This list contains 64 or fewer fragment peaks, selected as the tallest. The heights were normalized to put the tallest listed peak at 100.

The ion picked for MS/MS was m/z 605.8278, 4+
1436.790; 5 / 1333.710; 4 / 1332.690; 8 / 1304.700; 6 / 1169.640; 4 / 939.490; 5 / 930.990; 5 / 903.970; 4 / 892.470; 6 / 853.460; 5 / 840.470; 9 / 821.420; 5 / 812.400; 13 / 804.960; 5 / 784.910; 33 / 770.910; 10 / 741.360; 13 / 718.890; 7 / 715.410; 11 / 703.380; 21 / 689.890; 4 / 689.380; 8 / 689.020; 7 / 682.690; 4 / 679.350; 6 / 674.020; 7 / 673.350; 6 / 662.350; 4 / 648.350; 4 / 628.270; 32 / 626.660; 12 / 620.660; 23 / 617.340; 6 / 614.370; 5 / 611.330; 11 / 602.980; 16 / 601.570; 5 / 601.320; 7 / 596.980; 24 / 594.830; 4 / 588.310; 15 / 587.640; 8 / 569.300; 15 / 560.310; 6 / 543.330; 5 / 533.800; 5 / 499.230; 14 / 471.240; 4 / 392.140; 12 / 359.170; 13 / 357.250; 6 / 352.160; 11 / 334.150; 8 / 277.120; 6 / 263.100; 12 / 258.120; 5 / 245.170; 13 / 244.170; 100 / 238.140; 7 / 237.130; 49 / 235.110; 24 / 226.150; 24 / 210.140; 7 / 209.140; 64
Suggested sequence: HVDFELAVQRPLYHTAWIPK - very high, 99%
Formula: C115H170N30O28
Mass error: +0.8 ppm
Explained intensity: 61%
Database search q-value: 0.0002
Residues whose order the peaks leave open: H1-V2, V8-L12, P19-K20
Identified fragments: 244.170: y2 | 209.140: a2 | 237.130: b2 | 784.910: b13(2+) | 628.270: b5 | 703.380: b12(2+) | 602.980: b15(3+) | 569.300: b14(3+) | 499.230: b4 | 741.360: b6 | 812.400: b7 | 359.170: internal TAW | 626.660: b16(3+) | 352.160: b3 | 715.410: y6 | 840.470: y14(2+) | 334.150: b3-18 | 601.320: p-18(4+) | 277.120: internal FE | 357.250: y3 | 853.460: b14(2+) | 804.960: y13(2+) | 614.370: y5 | 601.570: p-17(4+) | 543.330: y4 | 939.490: b16(2+) | 930.990: b16-17(2+) | 903.970: b15(2+)

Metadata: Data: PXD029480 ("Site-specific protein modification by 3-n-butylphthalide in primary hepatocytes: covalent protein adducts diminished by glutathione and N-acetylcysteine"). The specimen is from Rattus norvegicus. The study compares the hepatotoxicity of 3-n-butylphthalide and its major metabolites in primary human and rat hepatocytes, and maps covalent protein adducts formed by the reactive metabolite 3-OH-NBP. It also tests whether glutathione or N-acetylcysteine reduces these adducts. The single deposited run appears to be a control sample from rat hepatocytes. Digestion protease: trypsin. The instrument used was Q Exactive HF-X.